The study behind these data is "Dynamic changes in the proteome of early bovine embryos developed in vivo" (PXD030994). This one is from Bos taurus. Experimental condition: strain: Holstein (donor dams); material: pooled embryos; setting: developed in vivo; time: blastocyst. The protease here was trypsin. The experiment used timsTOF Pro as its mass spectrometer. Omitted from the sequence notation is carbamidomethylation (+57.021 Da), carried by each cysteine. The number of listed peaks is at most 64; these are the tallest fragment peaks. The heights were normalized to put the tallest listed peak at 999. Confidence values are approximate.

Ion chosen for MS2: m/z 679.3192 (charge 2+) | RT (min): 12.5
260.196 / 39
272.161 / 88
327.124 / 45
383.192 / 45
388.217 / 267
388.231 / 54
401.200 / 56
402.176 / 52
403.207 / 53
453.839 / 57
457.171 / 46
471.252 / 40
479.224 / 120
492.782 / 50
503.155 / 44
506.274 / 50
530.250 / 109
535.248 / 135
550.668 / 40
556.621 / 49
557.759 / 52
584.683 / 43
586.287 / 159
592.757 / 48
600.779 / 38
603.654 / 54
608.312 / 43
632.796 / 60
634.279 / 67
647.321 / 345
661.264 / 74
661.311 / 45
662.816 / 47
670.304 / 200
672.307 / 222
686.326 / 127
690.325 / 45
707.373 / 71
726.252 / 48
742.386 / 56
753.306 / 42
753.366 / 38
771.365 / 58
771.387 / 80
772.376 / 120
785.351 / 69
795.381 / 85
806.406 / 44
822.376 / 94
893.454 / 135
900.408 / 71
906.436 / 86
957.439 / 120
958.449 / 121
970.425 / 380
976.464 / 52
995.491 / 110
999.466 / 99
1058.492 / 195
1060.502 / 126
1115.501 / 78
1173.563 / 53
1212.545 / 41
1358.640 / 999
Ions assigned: 970.425 b9, 647.321 parent-CH4SO++, 388.217 y4, 672.307 y6, 1058.492 y10, 586.287 y11++, 535.248 y5, 686.326 b7, 958.449 y9 M+1, 479.224 y9++, 957.439 y9, 272.161 a3, 771.387 y7, 900.408 y8, 401.200 b4, 383.192 b4-H2O, 608.312 y6-CH4SO, 471.252 y5-CH4SO, 753.366 y7-H2O
Candidate peptides:
- GEITGEVHM[Oxidation]PSGK: 0.99
Mods: oxidation on M9; Monoisotopic mass: 1356.6344 Da; Explained intensity: 40%; Bonds covered: 8 of 12; Protein: Filamin B (FLNB, E1BKX7); Protein positions: 1789-1801; Species: Bos taurus; Precursor neutral mass: 1356.624 Da